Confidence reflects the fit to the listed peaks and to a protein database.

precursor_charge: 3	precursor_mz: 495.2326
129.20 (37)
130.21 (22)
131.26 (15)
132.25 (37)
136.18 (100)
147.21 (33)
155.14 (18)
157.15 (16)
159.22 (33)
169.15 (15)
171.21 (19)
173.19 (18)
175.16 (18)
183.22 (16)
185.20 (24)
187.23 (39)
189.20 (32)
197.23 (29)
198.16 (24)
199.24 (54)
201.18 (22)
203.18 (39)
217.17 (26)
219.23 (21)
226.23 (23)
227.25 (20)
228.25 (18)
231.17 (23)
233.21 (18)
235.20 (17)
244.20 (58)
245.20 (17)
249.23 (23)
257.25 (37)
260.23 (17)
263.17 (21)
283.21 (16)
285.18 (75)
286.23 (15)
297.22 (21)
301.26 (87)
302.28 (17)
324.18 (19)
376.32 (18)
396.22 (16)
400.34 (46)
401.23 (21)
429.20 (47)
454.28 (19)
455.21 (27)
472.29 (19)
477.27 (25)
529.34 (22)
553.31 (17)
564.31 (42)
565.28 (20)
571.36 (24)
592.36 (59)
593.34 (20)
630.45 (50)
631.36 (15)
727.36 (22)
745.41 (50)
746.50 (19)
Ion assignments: 129.20 = y1-H2O, 136.18 = Y immonium, 147.21 = y1, 226.23 = y2-H2O, 244.20 = y2, 257.25 = a2, 283.21 = y3-H2O, 285.18 = b2, 301.26 = y3, 400.34 = y4, 429.20 = b4, 529.34 = y5, 592.36 = b5 or b10^2, 630.45 = y6, 631.36 = y6 iso1, 745.41 = y7, 746.50 = y7 iso1
Peptide call: HFSGYFDTEVGPK (confidence 99%)
PTMs: none; Formula: C69H94N16O21; Explained intensity: 42%; Protein match: Enolase-phosphatase E1 (LOC411809, A0A7M7L4F2)

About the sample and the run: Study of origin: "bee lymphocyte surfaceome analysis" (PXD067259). Species: Apis mellifera. Experimental condition: material: hemocytes; extract: cell-surface tryptic shaving peptides. The proteins had been digested by trypsin. Spectra were acquired by HCD fragmentation; the instrument was Orbitrap Exploris 240. Fragment masses are of low resolution, good to about 0.5 m/z.